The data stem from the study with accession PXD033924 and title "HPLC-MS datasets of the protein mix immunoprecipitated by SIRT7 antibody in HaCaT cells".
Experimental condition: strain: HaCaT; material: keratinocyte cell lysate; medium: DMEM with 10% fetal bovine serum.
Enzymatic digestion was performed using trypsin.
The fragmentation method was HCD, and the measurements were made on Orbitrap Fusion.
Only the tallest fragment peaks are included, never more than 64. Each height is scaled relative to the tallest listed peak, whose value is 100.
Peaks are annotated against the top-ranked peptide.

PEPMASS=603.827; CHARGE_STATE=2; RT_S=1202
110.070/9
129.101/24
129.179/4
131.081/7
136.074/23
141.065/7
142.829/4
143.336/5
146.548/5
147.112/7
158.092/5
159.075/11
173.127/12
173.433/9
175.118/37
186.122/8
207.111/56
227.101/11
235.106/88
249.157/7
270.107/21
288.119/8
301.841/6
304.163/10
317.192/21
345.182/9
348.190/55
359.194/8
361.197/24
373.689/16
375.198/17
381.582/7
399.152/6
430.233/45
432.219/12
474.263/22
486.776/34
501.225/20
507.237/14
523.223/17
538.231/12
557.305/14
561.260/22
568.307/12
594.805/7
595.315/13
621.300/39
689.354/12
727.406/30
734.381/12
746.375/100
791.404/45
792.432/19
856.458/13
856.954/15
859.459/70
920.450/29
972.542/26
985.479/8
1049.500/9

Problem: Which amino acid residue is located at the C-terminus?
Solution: It is arginine (R).

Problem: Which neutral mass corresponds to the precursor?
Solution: Taking the proton mass 1.00728 off the m/z and then multiplying by 2 gives 1205.639 Da.

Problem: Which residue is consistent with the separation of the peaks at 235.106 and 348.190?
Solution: Between the peaks lies a gap of 113.084, matching leucine or isoleucine (L/I), for which the residue mass is 113.084.

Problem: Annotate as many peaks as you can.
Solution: 175.118 (y(1) +R); 317.192 (y(3) +AA); 432.219 (y(4) +D); 561.260 (y(5) +E); 689.354 (y(6) +K); 345.182 (y(6)^2); 746.375 (y(7) +G); 373.689 (y(7)^2); 859.459 (y(8) +L); 430.233 (y(8)^2); 972.542 (y(9) +L); 486.776 (y(9)^2); 568.307 (y(10)^2 +Y); 235.106 (b(2) +AY); 348.190 (b(3) +L); 158.092 (y(1)-NH3); 207.111 (a(2)); 595.315 (parent-NH3^2); 186.122 (GK internal); 136.074 (imm. Y)

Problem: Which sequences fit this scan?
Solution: AYLLGKEDAAR
Match probability: 99%